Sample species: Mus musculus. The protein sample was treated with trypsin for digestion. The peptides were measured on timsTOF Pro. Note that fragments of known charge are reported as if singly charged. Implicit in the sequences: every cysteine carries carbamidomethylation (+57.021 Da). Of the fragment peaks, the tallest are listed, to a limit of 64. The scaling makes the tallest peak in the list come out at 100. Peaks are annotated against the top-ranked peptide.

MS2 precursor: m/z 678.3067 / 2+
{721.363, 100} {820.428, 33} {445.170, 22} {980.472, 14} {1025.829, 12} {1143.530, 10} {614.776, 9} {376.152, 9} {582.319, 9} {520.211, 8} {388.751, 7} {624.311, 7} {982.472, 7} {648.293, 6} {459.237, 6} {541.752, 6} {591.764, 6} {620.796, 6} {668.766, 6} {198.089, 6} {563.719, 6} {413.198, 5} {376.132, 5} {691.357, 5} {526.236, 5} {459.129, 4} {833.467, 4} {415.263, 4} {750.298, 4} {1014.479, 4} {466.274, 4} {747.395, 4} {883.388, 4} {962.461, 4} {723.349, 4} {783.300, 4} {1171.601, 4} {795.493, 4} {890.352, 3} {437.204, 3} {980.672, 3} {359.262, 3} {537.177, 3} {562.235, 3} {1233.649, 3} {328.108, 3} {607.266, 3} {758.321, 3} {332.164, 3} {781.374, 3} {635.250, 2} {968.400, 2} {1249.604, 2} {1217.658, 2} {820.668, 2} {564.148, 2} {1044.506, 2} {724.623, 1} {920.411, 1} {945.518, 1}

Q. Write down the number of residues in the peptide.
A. Number of residues: 11.

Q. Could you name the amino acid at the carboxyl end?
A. Arginine [R].

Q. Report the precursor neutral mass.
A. Computed: 1354.599 Da. Method: (m/z − 1.00728) × 2.

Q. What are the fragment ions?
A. 721.363: y6; 820.428: y7; 980.472: y8; 1143.530: y9; 376.152: b3; 624.311: y5; 620.796: y10++; 962.461: y8-H2O; 635.250: b5

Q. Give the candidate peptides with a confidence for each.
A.
- DPYCVPNTYAR, 99%